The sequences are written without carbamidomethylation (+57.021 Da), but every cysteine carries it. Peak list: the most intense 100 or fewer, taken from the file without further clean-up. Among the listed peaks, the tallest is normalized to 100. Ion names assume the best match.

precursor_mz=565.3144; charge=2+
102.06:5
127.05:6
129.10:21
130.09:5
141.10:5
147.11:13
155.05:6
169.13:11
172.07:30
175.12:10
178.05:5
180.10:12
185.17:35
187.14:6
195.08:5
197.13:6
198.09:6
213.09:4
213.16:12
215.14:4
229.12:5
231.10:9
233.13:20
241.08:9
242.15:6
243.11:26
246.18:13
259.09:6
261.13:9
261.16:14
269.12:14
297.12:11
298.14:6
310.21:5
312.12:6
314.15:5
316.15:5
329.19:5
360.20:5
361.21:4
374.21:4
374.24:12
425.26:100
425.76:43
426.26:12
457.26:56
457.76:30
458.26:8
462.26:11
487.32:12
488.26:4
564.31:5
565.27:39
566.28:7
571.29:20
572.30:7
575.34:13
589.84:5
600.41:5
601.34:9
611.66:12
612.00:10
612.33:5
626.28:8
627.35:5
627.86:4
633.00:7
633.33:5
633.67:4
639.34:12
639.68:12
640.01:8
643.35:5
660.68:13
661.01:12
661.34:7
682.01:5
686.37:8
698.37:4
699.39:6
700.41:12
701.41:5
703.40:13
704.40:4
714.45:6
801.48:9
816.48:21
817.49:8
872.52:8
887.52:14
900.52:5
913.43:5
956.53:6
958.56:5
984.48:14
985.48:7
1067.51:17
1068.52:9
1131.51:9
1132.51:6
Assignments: 147.11 [y(1)]; 246.18 [y(2)]; 361.21 [y(3)]; 462.26 [y(4)]; 575.34 [y(5)]; 703.40 [y(6)]; 816.48 [y(7)]; 887.52 [y(8)]; 958.56 [y(9)]; 172.07 [b(2)]; 243.11 [b(3)]; 314.15 [b(4)]; 129.10 [y(1)-H2O]; 130.09 [y(1)-NH3]; 686.37 [y(6)-NH3]; 155.05 [b(2)-NH3]; 297.12 [b(4)-NH3]; 298.14 [internal TDV-H2O]; 316.15 [internal TDV]; 704.40 [y(6) isotope]; 817.49 [y(7) isotope]
Likeliest peptide: GNAALQITDVK - 99%
Modified residues: none | Chemical formula: C48H84N14O17 | Precursor error: +0.3 ppm | Explained intensity: 21% | Bond coverage: 9 of 10 | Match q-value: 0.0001 | Observed mass: 1128.614 Da | Residues the ladder does not order: G1-N2
Probable second peptide in the scan: M[Oxidation]LITIM[Oxidation]GTVKPNANR, charge 3, m/z 564.30; its peaks: 175.12 [y(1)]; 261.13 [b(2)]; 360.20 [y(3)]; 374.21 [b(3)]; 571.29 [y(5)]; 699.39 [y(6)]; 956.53 [y(9)]

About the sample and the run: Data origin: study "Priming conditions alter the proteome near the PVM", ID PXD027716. Source organism: Mus musculus. Conditions of this sample: strain: T. gondii ME49 expressing GFP and luciferase; material: bone marrow-derived dendritic cells; treatment: Toxoplasma gondii infection; time: 2 h post-infection. Digested with trypsin. The measurements used Q Exactive HF as the mass spectrometer and HCD for fragmentation.